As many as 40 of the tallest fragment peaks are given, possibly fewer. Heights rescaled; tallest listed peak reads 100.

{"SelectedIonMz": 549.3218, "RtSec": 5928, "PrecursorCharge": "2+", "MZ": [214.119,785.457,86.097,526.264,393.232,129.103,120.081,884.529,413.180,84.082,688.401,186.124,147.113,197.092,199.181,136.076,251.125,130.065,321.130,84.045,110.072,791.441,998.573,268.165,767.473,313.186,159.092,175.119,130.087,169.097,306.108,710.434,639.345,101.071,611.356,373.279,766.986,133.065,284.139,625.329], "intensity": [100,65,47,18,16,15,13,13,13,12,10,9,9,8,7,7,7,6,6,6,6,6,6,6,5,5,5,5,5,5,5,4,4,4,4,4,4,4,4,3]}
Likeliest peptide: VNVPWEIIK (99%)
Chemical formula: C53H84N12O13; Calculated monoisotopic mass: 1096.6281 Da; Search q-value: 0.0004; Taxon: Saccharomyces cerevisiae; Residues the ladder does not order: W5-E6
Labelled peaks: 147.113 y1, 373.279 y3, 688.401 y5, 785.457 y6, 393.232 y6²⁺, 884.529 y7, 998.573 y8, 214.119 b2, 313.186 b3, 129.103 y1-H2O, 130.087 y1-NH3, 197.092 b2-NH3, 186.124 a2, 284.139 internal-PW, 413.180 internal-PWE, 526.264 internal-PWEI, 84.045 Imm-E-H2O, 84.082 Imm-K-NH3, 86.097 Imm-L/I, 159.092 Imm-W

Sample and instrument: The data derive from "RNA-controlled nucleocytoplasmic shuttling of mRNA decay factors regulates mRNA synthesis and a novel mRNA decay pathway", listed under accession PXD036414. The sample comes from Saccharomyces cerevisiae. FLAG-tagged Xrn1 interactome affinity purified from yeast, separated by SDS-PAGE, in-gel trypsin digestion, LC-MS/MS on Q Exactive. Digestion enzyme: trypsin. The mass spectrometer used was Q Exactive, with HCD as the fragmentation method.